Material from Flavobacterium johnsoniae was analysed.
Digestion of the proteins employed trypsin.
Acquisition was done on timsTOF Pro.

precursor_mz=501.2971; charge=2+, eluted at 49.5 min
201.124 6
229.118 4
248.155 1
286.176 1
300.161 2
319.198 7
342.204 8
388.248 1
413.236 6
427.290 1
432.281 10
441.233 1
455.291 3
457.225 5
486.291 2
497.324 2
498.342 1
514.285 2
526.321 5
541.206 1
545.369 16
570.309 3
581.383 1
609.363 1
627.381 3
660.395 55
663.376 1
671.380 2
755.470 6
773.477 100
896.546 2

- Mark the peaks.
  y3+ = 319.198, y4+ = 432.281, y5+ = 545.369, y6+ = 660.395, y7+ = 773.477, b2+ = 229.118, b3+ = 342.204, b4+ = 457.225, b5+ = 570.309, y7-H2O+ = 755.470, a2+ = 201.124, internal-LAT = 286.176

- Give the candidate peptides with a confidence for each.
  DILDILATK [near certain]